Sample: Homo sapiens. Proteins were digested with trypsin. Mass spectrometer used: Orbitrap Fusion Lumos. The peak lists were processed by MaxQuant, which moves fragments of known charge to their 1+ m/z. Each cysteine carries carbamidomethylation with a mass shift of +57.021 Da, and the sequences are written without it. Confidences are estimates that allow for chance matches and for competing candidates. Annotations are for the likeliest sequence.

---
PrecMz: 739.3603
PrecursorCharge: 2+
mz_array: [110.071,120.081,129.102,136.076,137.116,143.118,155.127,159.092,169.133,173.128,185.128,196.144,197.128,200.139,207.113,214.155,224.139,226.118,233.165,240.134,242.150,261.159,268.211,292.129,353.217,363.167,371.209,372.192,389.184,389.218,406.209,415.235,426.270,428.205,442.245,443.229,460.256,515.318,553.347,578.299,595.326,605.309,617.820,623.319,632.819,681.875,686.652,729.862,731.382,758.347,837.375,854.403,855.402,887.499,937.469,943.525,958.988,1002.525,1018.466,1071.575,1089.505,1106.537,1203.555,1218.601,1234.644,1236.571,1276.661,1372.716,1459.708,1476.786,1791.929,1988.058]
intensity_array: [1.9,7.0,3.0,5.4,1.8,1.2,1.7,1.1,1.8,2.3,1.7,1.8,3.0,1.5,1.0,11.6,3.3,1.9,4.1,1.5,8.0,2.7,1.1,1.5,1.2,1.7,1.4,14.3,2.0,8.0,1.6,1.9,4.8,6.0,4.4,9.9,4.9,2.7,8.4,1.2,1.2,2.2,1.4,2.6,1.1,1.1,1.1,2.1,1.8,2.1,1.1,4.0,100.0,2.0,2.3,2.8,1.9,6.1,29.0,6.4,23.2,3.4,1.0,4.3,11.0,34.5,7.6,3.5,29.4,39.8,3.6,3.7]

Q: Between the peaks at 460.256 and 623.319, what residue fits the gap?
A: Delta = 163.063; match: tyrosine (Y) (residue mass 163.063).

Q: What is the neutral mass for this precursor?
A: A neutral mass of 1476.706 Da follows from (m/z − 1.00728) × 2.

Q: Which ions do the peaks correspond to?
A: y1 +R[Label:13C(6)15N(4)] 185.128; y4 +AGI 426.270; y7 +GCD 758.347; y8 +P 855.402; y8++ 428.205; y9 +Y 1018.466; y10 +A 1089.505; y11 +F 1236.571; b2 +QL 242.150; b3 +F 389.218; b4 +A 460.256; b5 +Y 623.319; b2-H2O 224.139; b3-H2O 371.209; b3-NH3 372.192; b4-H2O 442.245; b4-NH3 443.229; b5-H2O 605.309; a2 214.155; a5 595.326; internal LF-CO 233.165; internal LF 261.159; internal AYPG 389.184; immonium F 120.081; immonium Y 136.076

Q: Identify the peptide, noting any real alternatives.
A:
- QLFAYPGCDAGIR[Label:13C(6)15N(4)] | near certain, 99%

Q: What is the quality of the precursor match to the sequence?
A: The m/z should be 739.3602 in theory, so the error is +0.1 ppm.

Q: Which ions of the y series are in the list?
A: y1, y4, y7, y8, y9, y10 and y11.